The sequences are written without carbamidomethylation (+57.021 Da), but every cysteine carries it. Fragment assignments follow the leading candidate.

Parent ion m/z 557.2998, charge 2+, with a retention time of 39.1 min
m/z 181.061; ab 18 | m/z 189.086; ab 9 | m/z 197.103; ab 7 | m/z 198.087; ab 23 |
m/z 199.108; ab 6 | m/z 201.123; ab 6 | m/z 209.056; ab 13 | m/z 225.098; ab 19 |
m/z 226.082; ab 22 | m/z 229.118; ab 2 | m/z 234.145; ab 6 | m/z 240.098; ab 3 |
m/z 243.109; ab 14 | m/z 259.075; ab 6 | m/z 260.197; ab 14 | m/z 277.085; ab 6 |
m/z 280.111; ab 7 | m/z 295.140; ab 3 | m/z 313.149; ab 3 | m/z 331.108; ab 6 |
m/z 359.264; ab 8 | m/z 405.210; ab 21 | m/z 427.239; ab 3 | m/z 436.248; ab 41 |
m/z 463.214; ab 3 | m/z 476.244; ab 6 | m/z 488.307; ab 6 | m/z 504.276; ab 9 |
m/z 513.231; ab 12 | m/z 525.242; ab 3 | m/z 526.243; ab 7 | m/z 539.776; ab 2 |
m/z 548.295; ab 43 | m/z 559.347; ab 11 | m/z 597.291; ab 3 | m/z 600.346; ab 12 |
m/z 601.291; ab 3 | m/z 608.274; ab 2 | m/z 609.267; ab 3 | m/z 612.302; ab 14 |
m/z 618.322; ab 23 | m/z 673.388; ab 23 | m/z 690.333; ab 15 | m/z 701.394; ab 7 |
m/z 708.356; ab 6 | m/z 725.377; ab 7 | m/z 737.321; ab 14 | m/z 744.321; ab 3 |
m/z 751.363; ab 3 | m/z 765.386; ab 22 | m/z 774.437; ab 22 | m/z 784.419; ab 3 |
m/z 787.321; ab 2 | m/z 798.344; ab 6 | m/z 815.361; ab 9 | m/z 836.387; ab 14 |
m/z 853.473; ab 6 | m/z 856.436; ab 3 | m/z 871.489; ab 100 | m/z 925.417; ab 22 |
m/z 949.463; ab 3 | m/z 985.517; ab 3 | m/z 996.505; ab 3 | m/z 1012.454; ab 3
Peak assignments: 260.20 (y2+), 359.26 (y3+), 488.31 (y4+), 559.35 (y5+), 673.39 (y6+), 774.44 (y7+), 871.49 (y8+), 436.25 (y8++), 243.11 (b2+), 853.47 (y8-H2O+), 427.24 (y8-H2O++), 225.10 (b2-H2O+), 226.08 (b2-NH3+), 608.27 (b6-H2O+), 609.27 (b6-NH3+), 737.32 (b7-H2O+), 836.39 (b8-H2O+), 548.30 (prec-H2O++), 199.11 (int(PT)), 201.12 (int(EV-CO)), 229.12 (int(EV)), 295.14 (int(NPT-H2O)), 313.15 (int(NPT)), 513.23 (int(PTNAE)), 612.30 (int(PTNAEV))
Proposed peptide: QNPTNAEVLK
Confidence in the match: 99%
Modifications: none; Formula: C47H80N14O17; Mass error: +2.2 ppm; Share of listed intensity explained: 57%; Stretches of unproven order: Q1-N2, L9-K10

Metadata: Species sampled: Homo sapiens. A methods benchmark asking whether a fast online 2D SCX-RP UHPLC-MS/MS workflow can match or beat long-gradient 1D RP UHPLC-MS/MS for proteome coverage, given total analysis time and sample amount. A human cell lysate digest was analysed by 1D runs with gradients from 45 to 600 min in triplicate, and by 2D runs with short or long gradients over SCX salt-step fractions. The sample: run type: fraction series; material: cell lysate tryptic digest; method: 2D SCX-RP UHPLC-MS/MS, long gradients; fraction: SCX 10 mM salt step. Fragmentation type: HCD.